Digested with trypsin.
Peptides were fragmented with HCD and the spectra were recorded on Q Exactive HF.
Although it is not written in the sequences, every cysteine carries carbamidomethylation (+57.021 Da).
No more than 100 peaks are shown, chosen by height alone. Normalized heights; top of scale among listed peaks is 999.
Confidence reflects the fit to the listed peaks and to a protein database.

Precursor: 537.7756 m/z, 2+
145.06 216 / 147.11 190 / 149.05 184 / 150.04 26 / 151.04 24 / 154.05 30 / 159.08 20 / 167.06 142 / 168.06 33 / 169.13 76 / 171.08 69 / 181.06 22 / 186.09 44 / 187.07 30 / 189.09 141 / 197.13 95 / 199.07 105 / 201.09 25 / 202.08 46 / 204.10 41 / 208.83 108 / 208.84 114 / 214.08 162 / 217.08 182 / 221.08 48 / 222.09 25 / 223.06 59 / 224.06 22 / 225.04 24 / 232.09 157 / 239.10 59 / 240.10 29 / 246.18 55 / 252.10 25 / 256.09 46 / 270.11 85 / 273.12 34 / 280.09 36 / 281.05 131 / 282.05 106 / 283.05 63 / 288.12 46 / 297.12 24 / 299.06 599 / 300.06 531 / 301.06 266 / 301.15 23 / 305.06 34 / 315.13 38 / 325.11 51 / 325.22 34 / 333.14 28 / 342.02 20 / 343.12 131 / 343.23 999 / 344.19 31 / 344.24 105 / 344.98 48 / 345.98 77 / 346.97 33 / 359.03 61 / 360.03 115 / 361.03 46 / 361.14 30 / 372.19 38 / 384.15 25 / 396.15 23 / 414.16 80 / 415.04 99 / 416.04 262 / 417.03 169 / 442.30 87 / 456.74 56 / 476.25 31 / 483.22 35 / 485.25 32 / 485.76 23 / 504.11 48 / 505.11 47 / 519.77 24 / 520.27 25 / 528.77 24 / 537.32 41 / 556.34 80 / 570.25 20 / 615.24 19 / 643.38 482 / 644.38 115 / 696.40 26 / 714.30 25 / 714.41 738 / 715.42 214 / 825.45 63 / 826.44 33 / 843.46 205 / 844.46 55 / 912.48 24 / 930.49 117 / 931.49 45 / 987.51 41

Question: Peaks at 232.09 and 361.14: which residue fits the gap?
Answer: Observed 129.05, residue mass 129.04, matched to glutamate (E).

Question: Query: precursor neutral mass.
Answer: That works out to 1073.537 Da: (m/z − 1.00728) × 2.

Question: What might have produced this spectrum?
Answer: {"SGSEASNVPVK": "99%"}

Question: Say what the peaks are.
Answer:
ion	m/z
y1+	147.11
y2+	246.18
y3+	343.23
y4+	442.30
y5+	556.34
y6+	643.38
y7+	714.41
y8+	843.46
y9+	930.49
y10+	987.51
b2+	145.06
b3+	232.09
b4+	361.14
y3-H2O+	325.22
y7-H2O+	696.40
y8-H2O+	825.45
y9-H2O+	912.48
y9-H2O++	456.74
y10-H2O++	485.25
b3-H2O+	214.08
b4-H2O+	343.12
b5-H2O+	414.16
b7-H2O+	615.24
b8-H2O+	714.30
a3+	204.10
a4+	333.14
precursor-H2O++	528.77
int(AS)	159.08
int(VP-CO)	169.13
int(SE-CO)	189.09
int(VP)	197.13
int(SE-H2O)	199.07
int(EA)	201.09
int(SN)	202.08
int(SE)	217.08
int(SEA-H2O)	270.11
int(ASN)	273.12
int(SEA)	288.12
int(SNV)	301.15
int(ASNV)	372.19
y3+ isotope	344.24
y10-H2O++ isotope	485.76
y6+ isotope	644.38
y7+ isotope	715.42
y8-H2O+ isotope	826.44
y8+ isotope	844.46
y9+ isotope	931.49

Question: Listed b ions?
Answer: b2, b3 and b4.